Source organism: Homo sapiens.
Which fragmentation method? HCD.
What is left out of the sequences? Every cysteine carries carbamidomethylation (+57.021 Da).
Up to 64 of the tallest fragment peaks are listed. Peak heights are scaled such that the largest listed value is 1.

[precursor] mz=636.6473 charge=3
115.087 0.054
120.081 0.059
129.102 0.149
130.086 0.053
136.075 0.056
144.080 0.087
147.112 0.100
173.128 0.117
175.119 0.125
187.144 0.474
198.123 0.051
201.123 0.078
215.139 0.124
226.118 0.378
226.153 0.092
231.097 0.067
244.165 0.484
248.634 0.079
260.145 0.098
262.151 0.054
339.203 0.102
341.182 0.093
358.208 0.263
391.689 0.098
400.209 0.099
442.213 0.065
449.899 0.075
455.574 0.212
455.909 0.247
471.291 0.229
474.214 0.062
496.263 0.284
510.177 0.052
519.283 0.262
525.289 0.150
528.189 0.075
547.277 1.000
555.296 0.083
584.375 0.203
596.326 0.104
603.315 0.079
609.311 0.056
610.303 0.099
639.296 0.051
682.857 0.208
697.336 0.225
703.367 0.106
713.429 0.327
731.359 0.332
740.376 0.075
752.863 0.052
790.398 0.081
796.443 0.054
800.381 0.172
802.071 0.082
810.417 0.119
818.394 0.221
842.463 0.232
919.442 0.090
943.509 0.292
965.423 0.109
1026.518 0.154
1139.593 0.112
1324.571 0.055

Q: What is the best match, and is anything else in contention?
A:
  RGWFPSSM[Oxidation]TEEILNPK	0.99

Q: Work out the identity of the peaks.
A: 547.277 [b(4)], 244.165 [y(2)], 731.359 [b(6)], 943.509 [y(8)], 358.208 [y(3)], 519.283 [a(4)], 842.463 [y(7)], 471.291 [y(4)], 818.394 [b(7)], 584.375 [y(5)], 800.381 [b(7)-18], 129.102 [y(1)-18], 965.423 [b(8)], 703.367 [a(6)], 147.112 [y(1)], 400.209 [b(3)], 341.182 [y(3)-17], 226.153 [y(2)-18], 790.398 [a(7)], 231.097 [TE internal], 474.214 [b(8)-18(2+)], 120.081 [Imm-F], 1324.571 [b(11)], 130.086 [y(1)-17]

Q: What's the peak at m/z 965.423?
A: m/z 965.423: b(8), the first 8 residues (RGWFPSSM), charge 1+.